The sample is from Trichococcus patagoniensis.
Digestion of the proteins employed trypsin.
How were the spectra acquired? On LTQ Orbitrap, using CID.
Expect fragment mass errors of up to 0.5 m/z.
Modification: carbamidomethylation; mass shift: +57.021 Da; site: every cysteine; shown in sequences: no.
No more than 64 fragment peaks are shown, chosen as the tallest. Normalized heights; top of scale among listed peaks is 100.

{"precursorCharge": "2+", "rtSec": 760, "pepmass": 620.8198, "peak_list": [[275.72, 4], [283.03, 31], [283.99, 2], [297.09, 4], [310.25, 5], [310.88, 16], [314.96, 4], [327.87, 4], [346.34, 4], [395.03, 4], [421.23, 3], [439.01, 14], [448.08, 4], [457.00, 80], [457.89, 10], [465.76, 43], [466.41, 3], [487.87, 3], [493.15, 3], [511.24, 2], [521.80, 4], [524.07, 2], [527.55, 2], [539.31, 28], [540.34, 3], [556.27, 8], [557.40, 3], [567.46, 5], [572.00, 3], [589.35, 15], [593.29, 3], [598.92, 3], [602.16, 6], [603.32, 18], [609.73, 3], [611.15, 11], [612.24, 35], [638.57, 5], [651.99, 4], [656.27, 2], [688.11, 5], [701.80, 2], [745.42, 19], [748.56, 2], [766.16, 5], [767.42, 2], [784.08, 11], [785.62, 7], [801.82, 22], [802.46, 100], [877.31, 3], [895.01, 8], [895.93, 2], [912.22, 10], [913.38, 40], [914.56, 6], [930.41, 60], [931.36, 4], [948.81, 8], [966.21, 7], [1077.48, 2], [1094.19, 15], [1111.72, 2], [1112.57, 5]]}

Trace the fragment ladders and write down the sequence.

The precursor ion (m/z 620.8198, charge 2+) has a neutral mass of 1239.625 Da.

Stepping through the y ions from the C-terminus, beginning from water plus a proton (19.018):
y? 589.35: +570.33 = an unresolved gap
y? 688.11: +98.76 = V
y? 745.42: +57.31 = G
y? 802.46: +57.04 = G
y? 930.41: +127.95 = K/Q
The gap from the last y ion to the whole peptide (MH+) is 310.22, which corresponds to perhaps F + Y, or M(+15.99) + Y (order unknown)

Series: b; read from: N-terminus; start: a proton (1.007):
b2 310.88: +309.87 = perhaps F + Y, or M(+15.99) + Y (order unknown)
b3 439.01: +128.13 = K/Q
b? 766.16: +327.15 = an unresolved gap
b? 895.01: +128.85 = E
b? 966.21: +71.20 = A
b? 1094.19: +127.98 = K/Q
Taking water and the last b ion from MH+ leaves 128.43 = K/Q

Between the cleavages of b 766.16 and y 589.35, by the precursor mass: 113.87 = N

Together the steps give (309.87 Da)(K/Q)GGVNEA(K/Q)(K/Q), with each open stretch written as its mass.

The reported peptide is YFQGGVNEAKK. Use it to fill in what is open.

YF accounts for the 309.87 gap (calc. 310.132).
Peptide mass: 1239.625 Da (calculated).

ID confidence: very strong, 99%
Peak annotations: {"283.03": "a2", "310.88": "b2", "439.01": "b3", "465.76": "y9²⁺", "539.31": "y10²⁺", "589.35": "y5", "688.11": "y6", "745.42": "y7", "766.16": "b7", "802.46": "y8", "877.31": "b8-H2O", "895.01": "b8", "895.93": "b8 iso1", "912.22": "y9-H2O", "930.41": "y9", "931.36": "y9 iso1", "966.21": "b9", "1094.19": "b10"}